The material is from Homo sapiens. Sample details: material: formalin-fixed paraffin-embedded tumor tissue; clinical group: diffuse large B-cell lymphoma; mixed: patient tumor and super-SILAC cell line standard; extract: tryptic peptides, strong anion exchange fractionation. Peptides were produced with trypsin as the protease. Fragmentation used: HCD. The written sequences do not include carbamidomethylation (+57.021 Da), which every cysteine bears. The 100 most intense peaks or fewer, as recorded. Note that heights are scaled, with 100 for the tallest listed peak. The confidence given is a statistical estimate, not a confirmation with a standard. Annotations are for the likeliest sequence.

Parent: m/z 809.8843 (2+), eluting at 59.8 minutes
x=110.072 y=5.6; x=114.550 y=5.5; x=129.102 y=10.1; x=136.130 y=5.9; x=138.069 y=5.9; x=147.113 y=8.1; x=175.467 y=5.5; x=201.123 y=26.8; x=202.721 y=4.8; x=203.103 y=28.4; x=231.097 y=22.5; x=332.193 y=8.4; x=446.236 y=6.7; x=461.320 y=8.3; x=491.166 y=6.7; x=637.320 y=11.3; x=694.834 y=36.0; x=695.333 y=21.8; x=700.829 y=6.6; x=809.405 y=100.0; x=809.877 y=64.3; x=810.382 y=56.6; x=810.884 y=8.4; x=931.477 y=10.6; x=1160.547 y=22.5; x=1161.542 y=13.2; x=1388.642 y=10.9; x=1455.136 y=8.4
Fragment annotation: 147.113 is y1 +K | 332.193 is y3 +NA | 446.236 is y4 +N | 931.477 is y8 | 1160.547 is y10 +ND | 637.320 is y11++ +L | 1388.642 is y12 +N[Deamidated] | 694.834 is y12++ | 231.097 is b2 +TE | 129.102 is y1-H2O | 201.123 is y2-NH3 | 203.103 is a2 | 809.877 is prec++ | 695.333 is y12++ iso1 | 810.382 is prec++ iso1 | 810.884 is prec++ iso2 | 1161.542 is y10 iso1
Best hit: TEN[Deamidated]LNDDEKLNNAK (98%)
Mods: deamidation on N3
Theoretical neutral mass: 1617.7482 Da
Precursor error: +3.6 ppm
Intensity explained: 69%
Bond coverage: 7 of 13
From protein: Plastin-2 (LCP1, P13796)
Protein positions: 571-584
Organism: Homo sapiens
Order not fixed by the main ion series: T1-E2, N5-D6, D7-L10, N12-A13